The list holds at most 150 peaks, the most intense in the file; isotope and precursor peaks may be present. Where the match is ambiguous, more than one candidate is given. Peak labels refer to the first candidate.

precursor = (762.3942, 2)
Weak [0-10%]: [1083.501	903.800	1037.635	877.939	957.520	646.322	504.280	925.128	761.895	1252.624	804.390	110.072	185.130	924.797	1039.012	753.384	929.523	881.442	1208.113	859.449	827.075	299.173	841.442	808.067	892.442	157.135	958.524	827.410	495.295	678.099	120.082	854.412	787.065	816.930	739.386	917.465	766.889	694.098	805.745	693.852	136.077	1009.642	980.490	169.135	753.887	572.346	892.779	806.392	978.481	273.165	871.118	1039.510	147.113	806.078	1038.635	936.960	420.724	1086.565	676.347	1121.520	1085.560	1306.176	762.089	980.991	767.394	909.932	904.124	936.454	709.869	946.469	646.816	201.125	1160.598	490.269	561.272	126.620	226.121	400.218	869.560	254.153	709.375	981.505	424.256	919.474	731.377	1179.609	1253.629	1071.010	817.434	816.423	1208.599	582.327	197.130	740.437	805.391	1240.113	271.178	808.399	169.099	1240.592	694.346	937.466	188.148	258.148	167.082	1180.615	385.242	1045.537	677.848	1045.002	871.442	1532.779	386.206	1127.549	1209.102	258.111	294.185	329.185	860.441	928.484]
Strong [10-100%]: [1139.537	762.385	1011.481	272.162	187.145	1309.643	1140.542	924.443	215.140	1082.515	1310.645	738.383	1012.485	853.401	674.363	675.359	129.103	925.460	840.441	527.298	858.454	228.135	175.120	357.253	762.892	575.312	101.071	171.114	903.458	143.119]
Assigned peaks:
175.120  y(1)+
504.280  y(4)+
575.312  y(5)+
738.383  y(6)+
853.401  y(7)+
924.443  y(8)+
1011.481  y(9)+
1082.515  y(10)+
1139.537  y(11)+
1252.624  y(12)+
1309.643  y(13)+
215.140  b(2)+
272.162  b(3)+
385.242  b(4)+
400.218  y(3)-NH3+
1121.520  y(11)-H2O+
561.272  y(11)-H2O++
646.322  y(13)-H2O++
197.130  b(2)-H2O+
254.153  b(3)-H2O+
424.256  b(5)-H2O+
495.295  b(6)-H2O+
582.327  b(7)-H2O+
187.145  a(2)+
357.253  a(4)+
753.384  precursor-H2O++
143.119  int. LG-CO
171.114  int. LG
201.125  int. SL
228.135  int. GLG
299.173  int. GLGA
329.185  int. LGAS
136.077  imm. Y
188.148  a(2)+ isotope
273.165  b(3)+ isotope
739.386  y(6)+ isotope
753.887  precursor-H2O++ isotope
1012.485  y(9)+ isotope
1140.542  y(11)+ isotope
1253.629  y(12)+ isotope
1310.645  y(13)+ isotope
Call: TLGLGASADYASLER (confident, 99%)
Modifications: none | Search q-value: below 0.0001 | Protein's organism: Acididesulfobacillus acetoxydans | Measured neutral mass: 1522.774 Da

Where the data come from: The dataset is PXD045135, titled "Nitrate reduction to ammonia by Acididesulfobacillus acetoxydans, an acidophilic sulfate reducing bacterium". In terms of species, the sample is from Acididesulfobacillus acetoxydans. Sample conditions: strain: DSM 29876; material: cells; medium: anoxic basal medium with glycerol and yeast extract; time: mid-exponential phase; treatment: nitrate as electron acceptor (20 mM nitrate). The enzyme used for digestion was trypsin. Spectra from Orbitrap Exploris 480, fragmentation method HCD.